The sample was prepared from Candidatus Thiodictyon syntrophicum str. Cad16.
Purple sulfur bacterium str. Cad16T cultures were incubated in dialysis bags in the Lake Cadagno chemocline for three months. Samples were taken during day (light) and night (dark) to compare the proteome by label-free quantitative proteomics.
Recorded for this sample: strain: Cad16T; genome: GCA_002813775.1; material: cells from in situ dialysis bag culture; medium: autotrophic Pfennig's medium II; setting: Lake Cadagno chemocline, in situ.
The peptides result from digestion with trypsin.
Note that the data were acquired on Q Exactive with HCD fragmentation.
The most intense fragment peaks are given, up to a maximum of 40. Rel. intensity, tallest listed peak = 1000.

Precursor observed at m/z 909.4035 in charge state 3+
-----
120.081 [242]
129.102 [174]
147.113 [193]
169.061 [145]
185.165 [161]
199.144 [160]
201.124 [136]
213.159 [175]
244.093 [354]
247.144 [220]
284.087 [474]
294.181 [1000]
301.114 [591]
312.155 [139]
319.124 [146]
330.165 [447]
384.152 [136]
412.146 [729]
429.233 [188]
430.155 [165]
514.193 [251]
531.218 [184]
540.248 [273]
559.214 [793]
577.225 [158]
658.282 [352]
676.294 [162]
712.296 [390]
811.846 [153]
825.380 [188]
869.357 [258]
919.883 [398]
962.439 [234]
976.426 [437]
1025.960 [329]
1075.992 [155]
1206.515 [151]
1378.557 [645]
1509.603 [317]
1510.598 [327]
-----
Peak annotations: 147.113 = y1, 294.181 = y2, 540.248 = y4, 712.296 = y6, 825.380 = y7, 962.439 = y8, 1206.515 = y10, 1378.557 = y12, 1509.603 = y13, 811.846 = y14^2+, 869.357 = y15^2+, 919.883 = y16^2+, 976.426 = y17^2+, 1025.960 = y18^2+, 430.155 = b4, 577.225 = b5, 676.294 = b6, 129.102 = y1-H2O, 169.061 = b2-H2O, 284.087 = b3-H2O, 412.146 = b4-H2O, 559.214 = b5-H2O, 658.282 = b6-H2O, 185.165 = internal-VL-CO, 199.144 = internal-VV, 213.159 = internal-VL, 244.093 = internal-DQ, 247.144 = internal-FV, 301.114 = internal-GDQ, 312.155 = internal-LTD-H2O, 330.165 = internal-LTD, 429.233 = internal-VLTD, 120.081 = immonium F, 1510.598 = y13 isotope
Best hit: EGDQFVVLTDIMGDEDHLGDMDFK
Match confidence: 99%
Modifications: none
Calculated mass: 2725.1887 Da
Precursor error: -0.0 ppm
Explained intensity: 92%
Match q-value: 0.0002
Source protein: Polyribonucleotide nucleotidyltransferase (pnp, A0A2K8U6C0)
Protein positions: 474-497
Stretches of unproven order: E1-Q4, G13-D14, E15-D16, G19-D20, M21-D22